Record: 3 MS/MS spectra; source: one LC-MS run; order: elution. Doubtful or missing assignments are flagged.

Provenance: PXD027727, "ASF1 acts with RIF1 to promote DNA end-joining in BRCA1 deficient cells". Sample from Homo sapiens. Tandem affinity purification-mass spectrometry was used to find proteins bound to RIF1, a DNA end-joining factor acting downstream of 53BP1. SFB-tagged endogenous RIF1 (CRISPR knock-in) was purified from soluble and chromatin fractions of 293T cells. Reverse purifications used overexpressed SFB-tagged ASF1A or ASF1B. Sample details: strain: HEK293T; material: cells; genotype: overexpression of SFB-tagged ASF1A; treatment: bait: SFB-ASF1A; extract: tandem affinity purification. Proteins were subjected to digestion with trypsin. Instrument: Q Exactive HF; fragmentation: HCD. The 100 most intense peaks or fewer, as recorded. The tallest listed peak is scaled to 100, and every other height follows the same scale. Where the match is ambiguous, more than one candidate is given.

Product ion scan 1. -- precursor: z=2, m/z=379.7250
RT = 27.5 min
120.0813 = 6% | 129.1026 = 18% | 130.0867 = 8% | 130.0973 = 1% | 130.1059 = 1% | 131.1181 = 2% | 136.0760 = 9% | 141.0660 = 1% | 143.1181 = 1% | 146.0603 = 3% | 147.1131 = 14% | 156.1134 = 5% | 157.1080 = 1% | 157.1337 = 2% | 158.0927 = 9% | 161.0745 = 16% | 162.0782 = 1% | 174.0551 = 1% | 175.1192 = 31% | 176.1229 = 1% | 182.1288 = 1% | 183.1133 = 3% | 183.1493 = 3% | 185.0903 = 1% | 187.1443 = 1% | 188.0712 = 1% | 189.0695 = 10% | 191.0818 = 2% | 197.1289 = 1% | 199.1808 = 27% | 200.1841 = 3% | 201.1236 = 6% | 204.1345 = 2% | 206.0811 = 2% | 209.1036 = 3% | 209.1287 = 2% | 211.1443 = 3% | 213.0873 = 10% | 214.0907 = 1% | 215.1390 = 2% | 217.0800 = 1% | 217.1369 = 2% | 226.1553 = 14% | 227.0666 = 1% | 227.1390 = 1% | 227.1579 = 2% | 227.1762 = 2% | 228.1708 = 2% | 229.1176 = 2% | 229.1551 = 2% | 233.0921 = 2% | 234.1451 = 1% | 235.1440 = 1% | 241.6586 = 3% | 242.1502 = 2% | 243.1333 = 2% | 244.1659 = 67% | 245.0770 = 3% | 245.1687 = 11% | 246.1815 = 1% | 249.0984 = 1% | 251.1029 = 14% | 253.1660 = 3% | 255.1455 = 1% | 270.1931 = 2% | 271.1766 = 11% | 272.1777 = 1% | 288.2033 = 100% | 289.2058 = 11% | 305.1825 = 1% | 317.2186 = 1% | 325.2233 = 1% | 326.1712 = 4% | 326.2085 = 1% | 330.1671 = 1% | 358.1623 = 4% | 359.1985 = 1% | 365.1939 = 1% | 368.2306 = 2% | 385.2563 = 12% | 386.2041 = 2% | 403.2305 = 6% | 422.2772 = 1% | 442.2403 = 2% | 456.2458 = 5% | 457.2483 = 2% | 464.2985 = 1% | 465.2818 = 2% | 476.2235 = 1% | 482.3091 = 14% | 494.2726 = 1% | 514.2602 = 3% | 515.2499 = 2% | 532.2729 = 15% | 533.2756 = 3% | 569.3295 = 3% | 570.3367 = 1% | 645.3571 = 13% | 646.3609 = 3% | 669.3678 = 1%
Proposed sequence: unassigned
Precursor neutral mass: 757.435 Da

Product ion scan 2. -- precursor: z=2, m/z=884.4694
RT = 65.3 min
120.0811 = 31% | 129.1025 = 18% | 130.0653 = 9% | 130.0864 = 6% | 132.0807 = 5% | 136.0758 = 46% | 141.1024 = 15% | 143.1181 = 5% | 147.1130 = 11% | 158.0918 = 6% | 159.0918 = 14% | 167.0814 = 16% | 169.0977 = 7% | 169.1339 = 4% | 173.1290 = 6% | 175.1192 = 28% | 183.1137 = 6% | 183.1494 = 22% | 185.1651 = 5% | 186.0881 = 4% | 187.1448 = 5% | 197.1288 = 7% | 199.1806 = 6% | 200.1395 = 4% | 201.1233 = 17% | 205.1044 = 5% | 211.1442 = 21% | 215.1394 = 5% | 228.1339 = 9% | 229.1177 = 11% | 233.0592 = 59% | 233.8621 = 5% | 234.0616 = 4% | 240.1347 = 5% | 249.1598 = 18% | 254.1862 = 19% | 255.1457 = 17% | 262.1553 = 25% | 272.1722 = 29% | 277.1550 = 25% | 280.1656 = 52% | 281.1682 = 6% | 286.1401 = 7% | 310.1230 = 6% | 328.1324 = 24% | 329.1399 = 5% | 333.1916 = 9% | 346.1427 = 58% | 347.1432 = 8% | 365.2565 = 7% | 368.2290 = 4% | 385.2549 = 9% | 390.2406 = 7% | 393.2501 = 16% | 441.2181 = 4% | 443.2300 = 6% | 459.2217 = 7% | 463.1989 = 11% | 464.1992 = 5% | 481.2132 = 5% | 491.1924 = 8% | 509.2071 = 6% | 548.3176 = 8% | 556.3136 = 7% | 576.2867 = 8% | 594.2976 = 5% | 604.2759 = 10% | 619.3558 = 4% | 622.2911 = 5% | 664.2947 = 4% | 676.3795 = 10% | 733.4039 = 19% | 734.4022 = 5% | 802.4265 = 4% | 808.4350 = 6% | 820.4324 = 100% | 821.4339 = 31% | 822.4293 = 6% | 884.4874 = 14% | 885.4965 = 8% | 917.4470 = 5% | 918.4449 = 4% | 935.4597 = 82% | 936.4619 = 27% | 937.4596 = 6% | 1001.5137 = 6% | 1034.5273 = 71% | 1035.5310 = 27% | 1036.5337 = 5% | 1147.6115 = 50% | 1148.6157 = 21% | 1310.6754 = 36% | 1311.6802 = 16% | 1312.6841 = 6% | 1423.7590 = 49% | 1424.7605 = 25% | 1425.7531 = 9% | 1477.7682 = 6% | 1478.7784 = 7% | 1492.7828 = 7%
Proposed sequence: not identified
Precursor neutral mass: 1766.924 Da

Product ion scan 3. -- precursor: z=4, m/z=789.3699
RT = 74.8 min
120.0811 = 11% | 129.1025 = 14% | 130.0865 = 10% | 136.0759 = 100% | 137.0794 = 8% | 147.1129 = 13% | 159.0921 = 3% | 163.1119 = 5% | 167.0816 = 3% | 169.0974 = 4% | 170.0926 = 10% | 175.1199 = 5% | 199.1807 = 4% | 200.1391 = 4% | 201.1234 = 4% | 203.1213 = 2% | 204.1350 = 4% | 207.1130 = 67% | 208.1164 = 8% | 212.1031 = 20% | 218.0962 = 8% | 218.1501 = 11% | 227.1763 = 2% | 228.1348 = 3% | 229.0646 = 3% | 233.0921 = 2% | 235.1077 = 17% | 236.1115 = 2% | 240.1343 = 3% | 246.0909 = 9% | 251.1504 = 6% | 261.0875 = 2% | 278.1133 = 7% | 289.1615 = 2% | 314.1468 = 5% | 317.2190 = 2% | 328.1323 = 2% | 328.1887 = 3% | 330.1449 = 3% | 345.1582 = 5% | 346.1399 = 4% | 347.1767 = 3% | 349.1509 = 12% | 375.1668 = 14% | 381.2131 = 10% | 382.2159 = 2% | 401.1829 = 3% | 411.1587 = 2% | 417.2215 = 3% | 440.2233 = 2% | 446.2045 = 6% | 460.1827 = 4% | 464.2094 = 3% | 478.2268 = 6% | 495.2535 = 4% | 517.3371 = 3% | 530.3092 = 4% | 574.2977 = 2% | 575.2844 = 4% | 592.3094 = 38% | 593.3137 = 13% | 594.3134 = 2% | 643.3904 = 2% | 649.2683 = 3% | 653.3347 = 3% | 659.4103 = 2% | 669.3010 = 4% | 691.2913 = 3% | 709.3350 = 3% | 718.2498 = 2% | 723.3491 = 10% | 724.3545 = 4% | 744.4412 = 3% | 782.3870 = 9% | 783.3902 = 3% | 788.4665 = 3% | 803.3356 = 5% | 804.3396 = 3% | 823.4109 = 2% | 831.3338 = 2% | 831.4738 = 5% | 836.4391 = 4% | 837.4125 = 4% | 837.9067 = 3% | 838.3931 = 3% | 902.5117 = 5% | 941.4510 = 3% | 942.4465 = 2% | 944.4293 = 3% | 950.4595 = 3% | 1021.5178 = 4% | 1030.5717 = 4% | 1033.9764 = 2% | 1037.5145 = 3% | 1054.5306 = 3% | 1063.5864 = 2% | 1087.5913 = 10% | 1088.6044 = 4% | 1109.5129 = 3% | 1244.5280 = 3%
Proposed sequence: AYNMVDIIHSVVDEREFFEIMPNYAK with an aluminium ion in place of three protons (+23.958 Da); the site is not settled
Conf.: fairly high, 90%
Protein: Propionyl-CoA carboxylase beta chain, mitochondrial (PCCB, P05166); Precursor neutral mass: 3153.450 Da
Fragment assignments: [(136.0759, "immonium Y"), (207.1130, "a2"), (592.3094, "y5"), (212.1031, "int PN"), (235.1077, "b2"), (129.1025, "y1-H2O"), (375.1668, "int PNY"), (147.1129, "y1"), (593.3137, "y5 M+1"), (349.1509, "b3"), (120.0811, "immonium F"), (218.1501, "y2"), (381.2131, "y3"), (723.3491, "y6"), (130.0865, "y1-NH3"), (246.0909, "int NM"), (218.0962, "int NM-CO"), (208.1164, "a2 M+1"), (137.0794, "immonium Y M+1"), (278.1133, "int YN"), (446.2045, "int PNYA"), (251.1504, "int IH"), (478.2268, "y4-NH3"), (803.3356, "a7"), (345.1582, "int NMV"), (575.2844, "y5-NH3"), (201.1234, "y2-NH3"), (836.4391, "y7"), (495.2535, "y4"), (199.1807, "int II-CO"), (837.4125, "y13(2+)"), (724.3545, "y6 M+1"), (200.1391, "y2-H2O"), (944.4293, "b8"), (837.9067, "y13(2+) M+1"), (804.3396, "a7 M+1"), (1037.5145, "y17(2+)"), (831.3338, "b7"), (718.2498, "b6"), (227.1763, "int II"), (594.3134, "y5 M+2"), (382.2159, "y3 M+1"), (236.1115, "b2 M+1")]